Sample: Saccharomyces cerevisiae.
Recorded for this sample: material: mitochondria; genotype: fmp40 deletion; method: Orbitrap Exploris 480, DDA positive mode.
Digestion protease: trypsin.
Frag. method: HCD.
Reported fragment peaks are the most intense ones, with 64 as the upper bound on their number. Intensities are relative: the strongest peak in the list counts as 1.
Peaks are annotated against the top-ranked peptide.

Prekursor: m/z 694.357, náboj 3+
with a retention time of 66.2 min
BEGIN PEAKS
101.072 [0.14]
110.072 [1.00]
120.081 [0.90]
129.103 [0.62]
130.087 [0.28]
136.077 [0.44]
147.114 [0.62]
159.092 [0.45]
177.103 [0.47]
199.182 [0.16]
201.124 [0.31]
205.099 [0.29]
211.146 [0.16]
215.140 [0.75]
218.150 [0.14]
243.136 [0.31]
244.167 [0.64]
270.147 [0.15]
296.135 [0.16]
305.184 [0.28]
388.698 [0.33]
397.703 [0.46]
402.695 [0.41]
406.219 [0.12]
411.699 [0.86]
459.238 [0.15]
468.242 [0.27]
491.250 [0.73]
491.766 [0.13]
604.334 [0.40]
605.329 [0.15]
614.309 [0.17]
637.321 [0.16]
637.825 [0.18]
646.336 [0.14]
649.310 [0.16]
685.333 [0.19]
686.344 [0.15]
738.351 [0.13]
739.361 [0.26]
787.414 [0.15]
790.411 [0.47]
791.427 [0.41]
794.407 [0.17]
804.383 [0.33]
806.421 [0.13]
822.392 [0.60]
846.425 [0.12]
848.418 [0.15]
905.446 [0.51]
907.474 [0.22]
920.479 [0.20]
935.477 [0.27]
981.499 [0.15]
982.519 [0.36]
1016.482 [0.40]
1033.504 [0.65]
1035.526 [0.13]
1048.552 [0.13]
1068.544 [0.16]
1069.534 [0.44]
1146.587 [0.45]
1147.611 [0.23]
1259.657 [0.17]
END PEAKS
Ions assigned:
  147.114 y1
  218.150 y2
  305.184 y3
  491.250 y5
  604.334 y6
  790.411 y7
  905.446 y8
  1033.504 y9
  1146.587 y10
  1259.657 y11
  846.425 y15++
  243.136 b2
  685.333 b6
  822.392 b7
  411.699 b7++
  935.477 b8
  468.242 b8++
  1048.552 b9
  646.336 b11++
  739.361 b12++
  129.103 y1-H2O
  130.087 y1-NH3
  201.124 y2-NH3
  1016.482 y9-NH3
  804.383 b7-H2O
  402.695 b7-H2O++
  459.238 b8-H2O++
  637.321 b11-H2O++
  215.140 a2
  296.135 HSA internal
  101.072 imm(Q)
  110.072 imm(H)
  120.081 imm(F)
  159.092 imm(W)
  637.825 b11-H2O++ M+1
Leading candidate: ELFHSAHLIQDWLGESAK (prob. 0.99)
PTMs: none
Calculated mass: 2080.0378 Da
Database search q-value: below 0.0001
From protein: DNA-directed RNA polymerase, mitochondrial (RPO41, P13433)
Observed mass: 2080.049 Da